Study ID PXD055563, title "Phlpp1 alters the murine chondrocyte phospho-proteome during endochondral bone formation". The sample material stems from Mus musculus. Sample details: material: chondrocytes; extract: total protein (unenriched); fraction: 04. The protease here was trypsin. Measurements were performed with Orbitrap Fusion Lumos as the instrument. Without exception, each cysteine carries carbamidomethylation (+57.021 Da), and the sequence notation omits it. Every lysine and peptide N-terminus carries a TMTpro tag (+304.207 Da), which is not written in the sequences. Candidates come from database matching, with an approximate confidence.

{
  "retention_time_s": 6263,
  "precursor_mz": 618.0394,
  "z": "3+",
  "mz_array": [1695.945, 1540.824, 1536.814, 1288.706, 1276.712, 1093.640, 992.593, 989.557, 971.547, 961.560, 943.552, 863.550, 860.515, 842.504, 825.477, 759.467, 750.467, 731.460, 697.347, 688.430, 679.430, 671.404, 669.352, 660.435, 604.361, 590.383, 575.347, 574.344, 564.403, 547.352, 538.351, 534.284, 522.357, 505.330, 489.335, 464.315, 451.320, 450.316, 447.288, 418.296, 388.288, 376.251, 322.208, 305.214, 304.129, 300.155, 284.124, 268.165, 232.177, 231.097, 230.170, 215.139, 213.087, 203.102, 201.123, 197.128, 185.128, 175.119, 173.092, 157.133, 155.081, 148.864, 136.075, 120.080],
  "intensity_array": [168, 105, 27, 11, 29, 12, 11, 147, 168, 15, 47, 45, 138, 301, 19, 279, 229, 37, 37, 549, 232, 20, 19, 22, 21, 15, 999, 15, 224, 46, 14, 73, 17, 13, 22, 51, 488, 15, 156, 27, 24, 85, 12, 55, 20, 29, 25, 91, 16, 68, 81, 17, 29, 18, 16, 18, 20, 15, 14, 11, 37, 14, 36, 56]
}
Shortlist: {"AAQLATEIADIK": 0.99}
Elemental formula: C70[13C]14H144N16[15N]4O25
Theoretical neutral mass: 1851.0963 Da
Precursor error: +0.1 ppm
Protein match: Early endosome antigen 1 (Eea1, Q8BL66)
Protein positions: 165-176
Interpreted peaks:
AT-H2O internal: 155.081
LA-CO internal: 157.133
AT internal: 173.092
LA internal: 185.128
TE-CO internal: 203.102
TE-H2O internal: 213.087
TE internal: 231.097
IAD internal: 300.155
intact tag: 305.214
b1+: 376.251
b2+: 447.288
y1+: 451.320
a3+: 547.352
y2+: 564.403
b3+: 575.347
a4+: 660.435
b4-NH3+: 671.404
y3+: 679.430
b4+: 688.430
y4+: 750.467
b5+: 759.467
b6-H2O+: 842.504
b6+: 860.515
y5+: 863.550
a7+: 961.560
b7-H2O+: 971.547
b7+: 989.557
y6+: 992.593
y7+: 1093.640
b10+: 1288.706